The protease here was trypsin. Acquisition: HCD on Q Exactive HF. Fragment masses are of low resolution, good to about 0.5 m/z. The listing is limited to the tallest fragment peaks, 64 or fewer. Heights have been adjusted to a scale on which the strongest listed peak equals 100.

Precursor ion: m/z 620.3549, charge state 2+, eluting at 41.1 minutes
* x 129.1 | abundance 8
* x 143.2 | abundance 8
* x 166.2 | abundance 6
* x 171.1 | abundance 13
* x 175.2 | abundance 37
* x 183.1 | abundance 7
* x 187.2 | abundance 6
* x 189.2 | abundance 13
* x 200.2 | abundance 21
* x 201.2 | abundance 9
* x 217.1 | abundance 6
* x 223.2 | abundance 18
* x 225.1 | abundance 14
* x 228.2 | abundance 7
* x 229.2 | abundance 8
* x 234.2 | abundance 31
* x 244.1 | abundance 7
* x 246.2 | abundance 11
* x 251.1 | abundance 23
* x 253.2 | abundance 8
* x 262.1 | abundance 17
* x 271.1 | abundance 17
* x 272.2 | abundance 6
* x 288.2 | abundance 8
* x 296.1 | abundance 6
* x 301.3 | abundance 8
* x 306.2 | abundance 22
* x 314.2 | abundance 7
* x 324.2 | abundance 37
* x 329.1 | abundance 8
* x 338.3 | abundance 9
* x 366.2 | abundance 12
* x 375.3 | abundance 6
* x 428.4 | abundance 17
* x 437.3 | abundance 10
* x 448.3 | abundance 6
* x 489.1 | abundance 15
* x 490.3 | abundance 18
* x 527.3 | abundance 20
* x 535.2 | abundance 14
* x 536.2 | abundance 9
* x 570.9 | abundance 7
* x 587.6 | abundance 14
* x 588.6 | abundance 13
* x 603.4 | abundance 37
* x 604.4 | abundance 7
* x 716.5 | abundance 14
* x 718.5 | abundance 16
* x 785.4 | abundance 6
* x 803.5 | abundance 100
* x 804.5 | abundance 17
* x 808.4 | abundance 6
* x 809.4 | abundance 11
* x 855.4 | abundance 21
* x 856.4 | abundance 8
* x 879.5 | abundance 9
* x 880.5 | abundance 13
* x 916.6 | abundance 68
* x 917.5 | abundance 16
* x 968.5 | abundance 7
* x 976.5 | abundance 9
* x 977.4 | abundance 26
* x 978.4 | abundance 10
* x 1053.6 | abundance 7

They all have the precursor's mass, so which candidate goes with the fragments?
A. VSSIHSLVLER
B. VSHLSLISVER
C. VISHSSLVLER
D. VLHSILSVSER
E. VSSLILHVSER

Result: B, VSHLSLISVER. How many b and y ions match? 7 for A, 13 for B, 6 for C, 6 for D and 8 for E.

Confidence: 99%
Peak identities:
175.2 y1
490.3 y4
603.4 y5
716.5 y6
803.5 y7
916.6 y8
1053.6 y9
527.3 y9^2
570.9 y10^2
187.2 b2
324.2 b3
437.3 b4
785.4 y7-H2O
306.2 b3-H2O
296.1 a3
604.4 y5 isotope
804.5 y7 isotope
917.5 y8 isotope